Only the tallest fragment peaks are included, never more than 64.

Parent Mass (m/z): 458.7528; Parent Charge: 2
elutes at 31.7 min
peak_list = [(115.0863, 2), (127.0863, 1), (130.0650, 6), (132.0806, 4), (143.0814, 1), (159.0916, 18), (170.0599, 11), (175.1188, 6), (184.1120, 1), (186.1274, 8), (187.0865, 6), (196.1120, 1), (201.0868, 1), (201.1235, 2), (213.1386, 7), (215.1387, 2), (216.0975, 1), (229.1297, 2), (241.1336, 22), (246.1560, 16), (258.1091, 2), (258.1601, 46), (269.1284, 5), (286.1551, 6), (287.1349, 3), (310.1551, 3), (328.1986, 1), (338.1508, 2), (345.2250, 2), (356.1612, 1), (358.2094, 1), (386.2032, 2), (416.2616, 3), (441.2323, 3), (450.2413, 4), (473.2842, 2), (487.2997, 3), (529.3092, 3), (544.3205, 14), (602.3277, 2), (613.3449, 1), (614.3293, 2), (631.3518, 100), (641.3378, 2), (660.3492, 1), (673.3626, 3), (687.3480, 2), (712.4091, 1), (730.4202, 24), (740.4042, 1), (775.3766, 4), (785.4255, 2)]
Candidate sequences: {"WVSGAAVAR": "secure"}
Calculated monoisotopic mass: 915.4926 Da; Precursor mass error: -1.7 ppm; Matched intensity: 69%; Species: Homo sapiens; Stretches of unproven order: none
Explained peaks:
ion	m/z
y7	631.3518
a2	258.1601
y8	730.4202
immonium W	159.0916
y2	246.1560
y6	544.3205
y1	175.1188
b2	286.1551
parent-NH3++	450.2413
y4	416.2616
internal-SGAA	287.1349
y5	487.2997
y7-NH3	614.3293
y2-NH3	229.1297
y3	345.2250
y8-H2O	712.4091
y7-H2O	613.3449
y3-NH3	328.1986
internal-SGA	216.0975
Further peaks fit a co-eluting peptide: AADMLSGPR, 2+, precursor 459.23. Ions: b2 143.0814, b3 258.1091, y5 529.3092, y6 660.3492, y7 775.3766

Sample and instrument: The origin of the sample is Homo sapiens. Recorded for this sample: material: retinal pigment epithelium, organelle-enriched fraction; clinical group: early AMD (Minnesota Grading System stage 2). Enzyme used for proteolysis: trypsin. Mass spectrometer: Orbitrap Fusion Lumos.